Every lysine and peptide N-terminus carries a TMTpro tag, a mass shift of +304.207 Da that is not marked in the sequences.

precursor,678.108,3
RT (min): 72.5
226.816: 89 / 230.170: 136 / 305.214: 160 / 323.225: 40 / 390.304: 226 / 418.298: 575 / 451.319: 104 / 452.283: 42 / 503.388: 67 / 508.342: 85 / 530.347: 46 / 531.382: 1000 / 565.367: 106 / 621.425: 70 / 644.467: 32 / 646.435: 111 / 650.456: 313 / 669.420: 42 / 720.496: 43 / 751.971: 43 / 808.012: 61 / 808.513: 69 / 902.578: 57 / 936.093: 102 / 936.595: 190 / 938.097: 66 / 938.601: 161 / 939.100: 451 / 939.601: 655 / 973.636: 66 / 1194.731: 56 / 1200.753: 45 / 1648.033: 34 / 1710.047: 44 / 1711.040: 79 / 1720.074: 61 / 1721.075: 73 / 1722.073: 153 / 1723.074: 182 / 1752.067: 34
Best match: IIISTARPGVVIGK
Posterior probability: 99%
Competing matches: none
PTMs: only the fixed ones
Formula: C81[13C]14H168N20[15N]4O23
Calculated monoisotopic mass: 2031.3065 Da
Intensity explained: 45%
Bond coverage: 9 of 13
From protein: Small ribosomal subunit protein uS3 (rpsC, Q6MJ20)
Position in protein: 66-79
Precursor neutral mass: 2031.302 Da
Order not shown by the fragments: S4-A6, P8-V10
Labelled peaks: 451.319 (y1); 508.342 (y2); 621.425 (y3); 720.496 (y4); 973.636 (y7); 565.367 (y8++); 808.012 (y13++); 418.298 (b1); 531.382 (b2); 644.467 (b3); 530.347 (b7++); 390.304 (a1); 503.388 (a2); 305.214 (intact tag); 808.513 (y13++ 13C)

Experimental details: The sample under study is from Bdellovibrio bacteriovorus HD100. Cleavage enzyme: trypsin. The instrument in this experiment was Orbitrap Fusion Lumos.